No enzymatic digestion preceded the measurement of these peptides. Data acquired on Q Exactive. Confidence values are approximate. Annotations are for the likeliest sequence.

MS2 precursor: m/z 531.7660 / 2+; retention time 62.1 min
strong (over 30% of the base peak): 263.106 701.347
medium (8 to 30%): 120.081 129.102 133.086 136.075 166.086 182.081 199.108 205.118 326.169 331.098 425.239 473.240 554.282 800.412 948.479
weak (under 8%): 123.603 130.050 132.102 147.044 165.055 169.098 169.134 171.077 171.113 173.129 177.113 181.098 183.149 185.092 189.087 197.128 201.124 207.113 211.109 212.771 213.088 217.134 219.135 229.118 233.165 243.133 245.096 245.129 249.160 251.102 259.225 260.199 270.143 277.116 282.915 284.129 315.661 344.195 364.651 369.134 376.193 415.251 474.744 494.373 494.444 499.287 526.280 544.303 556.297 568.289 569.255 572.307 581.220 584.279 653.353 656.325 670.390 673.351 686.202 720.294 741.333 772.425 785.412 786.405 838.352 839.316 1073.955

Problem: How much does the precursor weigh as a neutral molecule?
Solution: 1061.517 Da. Working: subtract the proton mass 1.00728 from the m/z, then multiply by 2.

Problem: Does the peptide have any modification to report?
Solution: Yes. To report: oxidation on M9.

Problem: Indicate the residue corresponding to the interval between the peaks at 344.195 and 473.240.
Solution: The gap is 129.045, which matches glutamate (E), residue mass 129.043.

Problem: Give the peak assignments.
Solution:
| m/z | ion |
|---|---|
| 263.11 | y2 +PM[+15.9949] |
| 245.13 | b2 +FP |
| 344.20 | b3 +V |
| 473.24 | b4 +E |
| 572.31 | b5 +V |
| 701.35 | b6 +E |
| 800.41 | b7 +V |
| 199.11 | y2-CH4SO |
| 245.10 | y2-H2O |
| 217.13 | a2 |
| 673.35 | a6 |
| 772.43 | a7 |
| 326.17 | internal PVE |
| 425.24 | internal PVEV |
| 554.28 | internal PVEVE |
| 653.35 | internal PVEVEV |
| 120.08 | F immonium |

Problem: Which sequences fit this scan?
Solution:
#1 FPVEVEVPM[+15.9949], probability 99%

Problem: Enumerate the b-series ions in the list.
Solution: b2, b3, b4, b5, b6 and b7.

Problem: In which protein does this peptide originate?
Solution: DNA-dependent protein kinase catalytic subunit (PRKDC, P78527), residues 1990 to 1998.